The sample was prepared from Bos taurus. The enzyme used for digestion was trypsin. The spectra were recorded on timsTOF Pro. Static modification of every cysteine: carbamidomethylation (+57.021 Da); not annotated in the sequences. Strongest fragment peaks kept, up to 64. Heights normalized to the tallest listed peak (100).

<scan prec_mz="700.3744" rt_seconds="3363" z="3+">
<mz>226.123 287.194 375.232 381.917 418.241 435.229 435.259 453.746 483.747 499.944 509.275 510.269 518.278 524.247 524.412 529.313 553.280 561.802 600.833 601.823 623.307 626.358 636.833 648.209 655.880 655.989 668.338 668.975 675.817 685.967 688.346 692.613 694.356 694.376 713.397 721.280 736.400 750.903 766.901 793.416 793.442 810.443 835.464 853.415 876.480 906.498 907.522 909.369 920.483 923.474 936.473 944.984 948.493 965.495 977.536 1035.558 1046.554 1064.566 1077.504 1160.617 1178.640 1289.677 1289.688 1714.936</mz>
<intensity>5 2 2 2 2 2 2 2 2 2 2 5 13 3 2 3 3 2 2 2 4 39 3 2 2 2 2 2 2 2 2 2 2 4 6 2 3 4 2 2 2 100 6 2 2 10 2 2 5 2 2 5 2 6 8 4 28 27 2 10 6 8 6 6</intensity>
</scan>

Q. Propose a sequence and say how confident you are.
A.
1. VLSDALHVAASPQPSPGPSLR	0.99

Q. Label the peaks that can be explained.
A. 375.23 y3; 418.24 b8++; 509.28 y10-H2O++; 518.28 y10++; 529.31 y5; 553.28 y11-NH3++; 561.80 y11++; 626.36 y6; 636.83 b13-NH3++; 694.38 prec-H2O+++; 713.40 y7; 736.40 b7; 750.90 y15++; 793.42 y8-NH3; 810.44 y8; 835.46 b8; 906.50 b9; 920.48 y9-H2O; 977.54 b10; 1035.56 y10; 1046.55 b11-H2O; 1064.57 b11; 1289.69 b13

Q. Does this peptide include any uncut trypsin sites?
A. Missed cleavages: none.

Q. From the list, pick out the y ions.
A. y3, y5, y6, y7, y8, y10, y11 and y15.